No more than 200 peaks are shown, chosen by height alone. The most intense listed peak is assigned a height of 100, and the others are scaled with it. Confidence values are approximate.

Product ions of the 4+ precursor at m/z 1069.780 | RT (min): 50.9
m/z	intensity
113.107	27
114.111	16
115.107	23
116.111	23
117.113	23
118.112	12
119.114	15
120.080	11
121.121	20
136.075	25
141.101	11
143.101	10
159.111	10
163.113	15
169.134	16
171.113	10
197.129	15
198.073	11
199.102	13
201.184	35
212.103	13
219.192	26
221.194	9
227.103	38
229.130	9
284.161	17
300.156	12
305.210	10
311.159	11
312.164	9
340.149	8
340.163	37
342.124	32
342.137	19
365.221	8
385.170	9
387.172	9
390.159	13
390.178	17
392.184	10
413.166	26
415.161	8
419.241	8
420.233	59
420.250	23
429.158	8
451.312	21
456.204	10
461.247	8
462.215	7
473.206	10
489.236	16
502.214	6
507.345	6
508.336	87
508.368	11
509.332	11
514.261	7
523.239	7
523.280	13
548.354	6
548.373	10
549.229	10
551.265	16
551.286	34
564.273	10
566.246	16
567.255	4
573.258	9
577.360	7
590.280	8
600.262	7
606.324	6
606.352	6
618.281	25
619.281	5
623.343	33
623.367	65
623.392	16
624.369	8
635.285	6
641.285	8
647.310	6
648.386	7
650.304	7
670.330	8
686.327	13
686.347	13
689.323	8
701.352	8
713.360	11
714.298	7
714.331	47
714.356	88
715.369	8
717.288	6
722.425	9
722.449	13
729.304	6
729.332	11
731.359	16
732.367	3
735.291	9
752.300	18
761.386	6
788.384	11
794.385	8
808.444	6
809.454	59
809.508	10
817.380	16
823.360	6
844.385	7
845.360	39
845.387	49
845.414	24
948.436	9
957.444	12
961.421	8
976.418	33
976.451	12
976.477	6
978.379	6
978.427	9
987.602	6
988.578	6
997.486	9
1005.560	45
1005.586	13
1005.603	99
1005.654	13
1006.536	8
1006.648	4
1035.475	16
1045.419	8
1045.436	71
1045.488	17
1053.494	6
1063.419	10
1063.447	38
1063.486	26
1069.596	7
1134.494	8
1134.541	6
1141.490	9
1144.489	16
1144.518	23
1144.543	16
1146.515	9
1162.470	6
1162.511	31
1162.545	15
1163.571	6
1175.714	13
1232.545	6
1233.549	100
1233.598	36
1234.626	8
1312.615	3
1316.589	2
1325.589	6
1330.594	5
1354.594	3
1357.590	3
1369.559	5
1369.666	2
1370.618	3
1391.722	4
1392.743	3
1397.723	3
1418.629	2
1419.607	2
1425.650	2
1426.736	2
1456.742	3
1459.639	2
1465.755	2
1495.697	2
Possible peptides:
#1 (itraq8)-DMYMMSVAPEDAPNQPEYVEIGIESGLPVSVN(deam)GK(itraq8) (0.90)
Modified residues: an iTRAQ 8-plex tag on the N-terminus, deamidation on N32 and an iTRAQ 8-plex tag on K34
Intensity explained: 41%
Neutral mass: 4275.091 Da
Order not fixed by the main ion series: D11-S25, G26-L27, P28-V29
Annotation: 1233.549: b8, 508.336: y2, 1045.436: b6-H2O, 623.367: y3, 809.454: y5, 420.233: b1, 845.387: b4, 714.331: b3, 1063.447: b6, 551.286: b2, 623.343: y10-NH3^2+, 976.418: b5, 342.124: internal PED, 1162.511: b7, 113.107: reporter ion, 413.166: internal APED, 136.075: immonium Y, 1144.518: b7-H2O, 115.107: reporter ion, 116.111: reporter ion, 117.113: reporter ion, 451.312: y1, 121.121: reporter ion, 731.359: internal PEYVEI, 114.111: reporter ion, 817.380: a4, 119.114: reporter ion, 523.280: a2, 1005.586: y7, 686.347: a3, 1175.714: y9, 118.112: reporter ion, 305.210: cleaved tag, 722.425: y4, 624.369: y3 13C, 606.324: y3-NH3, 1330.594: b9, 732.367: internal PEYVEI 13C, 1312.615: b9-H2O, 1459.639: b10

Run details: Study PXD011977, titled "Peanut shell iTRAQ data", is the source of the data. The sample comes from Arachis hypogaea. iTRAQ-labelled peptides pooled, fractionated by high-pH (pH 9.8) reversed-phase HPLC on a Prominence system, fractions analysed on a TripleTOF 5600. Experimental condition: run type: fraction series; material: shell; extract: high-pH reversed-phase peptide fraction; itraq channels: mixed treatment conditions. The protein sample was treated with trypsin for digestion. Data acquired on TripleTOF 5600.